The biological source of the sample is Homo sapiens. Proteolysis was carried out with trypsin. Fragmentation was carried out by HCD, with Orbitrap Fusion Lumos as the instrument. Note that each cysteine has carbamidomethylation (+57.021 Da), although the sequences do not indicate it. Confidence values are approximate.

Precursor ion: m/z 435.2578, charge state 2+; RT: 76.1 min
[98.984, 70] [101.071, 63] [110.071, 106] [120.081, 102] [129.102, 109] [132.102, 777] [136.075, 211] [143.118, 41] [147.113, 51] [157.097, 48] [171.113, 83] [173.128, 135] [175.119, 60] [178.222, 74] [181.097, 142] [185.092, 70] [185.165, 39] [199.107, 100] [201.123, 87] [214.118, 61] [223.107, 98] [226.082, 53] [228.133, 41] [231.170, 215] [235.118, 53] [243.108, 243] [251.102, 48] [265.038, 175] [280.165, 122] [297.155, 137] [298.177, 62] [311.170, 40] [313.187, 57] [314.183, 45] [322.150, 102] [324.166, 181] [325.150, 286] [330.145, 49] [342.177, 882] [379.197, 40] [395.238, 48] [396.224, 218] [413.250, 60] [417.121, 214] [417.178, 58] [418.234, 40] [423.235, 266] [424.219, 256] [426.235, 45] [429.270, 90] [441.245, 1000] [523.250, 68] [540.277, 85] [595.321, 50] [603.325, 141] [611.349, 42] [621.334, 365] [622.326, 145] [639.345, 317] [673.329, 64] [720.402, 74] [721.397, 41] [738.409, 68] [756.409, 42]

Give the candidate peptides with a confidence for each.
QNVVPTVL [0.98]

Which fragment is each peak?
* 101.071 = a1
* 132.102 = y1
* 171.113 = internal PT-28
* 173.128 = internal TV-28
* 181.097 = internal PT-18
* 199.107 = internal PT
* 201.123 = internal TV
* 214.118 = internal NV
* 226.082 = b2-17
* 231.170 = y2
* 243.108 = b2
* 280.165 = internal VPT-18
* 298.177 = internal VPT
* 313.187 = internal NVV
* 314.183 = a3
* 324.166 = b3-18
* 325.150 = b3-17
* 342.177 = b3
* 413.250 = a4
* 423.235 = b4-18
* 424.219 = b4-17
* 429.270 = y4
* 441.245 = b4
* 611.349 = a6
* 621.334 = b6-18
* 639.345 = b6
* 720.402 = b7-18
* 738.409 = b7

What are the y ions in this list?
y1, y2 and y4.

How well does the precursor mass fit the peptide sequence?
The theoretical value, m/z 435.2582, yields a relative error of -0.9 ppm.